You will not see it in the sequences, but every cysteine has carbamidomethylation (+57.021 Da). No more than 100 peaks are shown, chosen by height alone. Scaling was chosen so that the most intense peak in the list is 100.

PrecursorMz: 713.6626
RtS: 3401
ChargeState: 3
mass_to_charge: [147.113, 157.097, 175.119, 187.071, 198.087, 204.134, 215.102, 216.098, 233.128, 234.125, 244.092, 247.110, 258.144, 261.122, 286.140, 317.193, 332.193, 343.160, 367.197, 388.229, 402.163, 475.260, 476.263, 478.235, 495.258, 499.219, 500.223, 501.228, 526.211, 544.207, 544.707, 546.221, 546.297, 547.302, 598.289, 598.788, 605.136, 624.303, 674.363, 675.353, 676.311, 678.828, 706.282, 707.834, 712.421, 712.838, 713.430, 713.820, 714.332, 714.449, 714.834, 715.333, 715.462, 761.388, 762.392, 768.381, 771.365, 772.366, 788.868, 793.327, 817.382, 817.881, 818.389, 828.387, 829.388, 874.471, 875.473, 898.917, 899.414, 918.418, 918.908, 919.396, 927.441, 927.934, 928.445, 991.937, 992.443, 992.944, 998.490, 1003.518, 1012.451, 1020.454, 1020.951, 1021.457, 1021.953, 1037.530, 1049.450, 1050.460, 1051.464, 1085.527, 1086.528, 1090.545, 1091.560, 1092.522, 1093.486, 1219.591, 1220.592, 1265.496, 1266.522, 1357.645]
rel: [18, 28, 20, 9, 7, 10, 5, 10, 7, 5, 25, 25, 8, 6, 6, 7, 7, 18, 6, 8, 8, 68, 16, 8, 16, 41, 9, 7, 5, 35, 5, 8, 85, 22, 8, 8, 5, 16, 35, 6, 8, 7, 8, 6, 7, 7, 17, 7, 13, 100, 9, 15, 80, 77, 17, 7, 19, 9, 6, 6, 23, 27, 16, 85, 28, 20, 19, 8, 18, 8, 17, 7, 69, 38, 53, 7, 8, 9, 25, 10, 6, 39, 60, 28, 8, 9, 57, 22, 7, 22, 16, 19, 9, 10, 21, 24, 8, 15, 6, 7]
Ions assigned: y1 +R = 175.119, y3 +AA = 317.193, y4 +A = 388.229, y5 +S = 475.260, y6 +A = 546.297, y7 +Q = 674.363, y8 +S = 761.388, y9 +L = 874.471, y10 +E = 1003.518, y11 +S = 1090.545, y12 +E = 1219.591, y13++ +H = 678.828, y15++ +YG = 788.868, y16++ +G = 817.382, y17++ +Y = 898.917, y19++ +EG = 991.937, y20++ +G = 1020.454, b2 +VG = 157.097, b3 +E = 286.140, b4 +G = 343.160, b12 = 1265.496, y18-H2O++ = 918.418, y18-NH3++ = 918.908, a3 = 258.144, internal GE = 187.071, internal SQ-H2O = 198.087, internal SQ = 216.098, internal GEG = 244.092, y5 M+1 = 476.263, y6 M+1 = 547.302, y8 M+1 = 762.392, y16++ M+1 = 817.881, y16++ M+2 = 818.389, y9 M+1 = 875.473, y19++ M+1 = 992.443, y19++ M+2 = 992.944, y20++ M+1 = 1020.951, y20++ M+2 = 1021.457, y20++ M+3 = 1021.953, y12 M+1 = 1220.592
Sequences that fit:
- VGEGYGYGHESELSQASAAAR	high
Modifications: none
Formula: C90H135N27O34
Calculated monoisotopic mass: 2137.9665 Da
From protein: RNA-binding protein 4 (RBM4, Q9BWF3)
Protein positions: 321-341

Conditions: Sample origin: Homo sapiens. Sample details: strain: K562; treatment: none (nuclear proteome); extract: nuclear extract, FASP digest; method: label-free, SAX fractionation; fraction: SAX pH 6. Precursor fragmentation: HCD.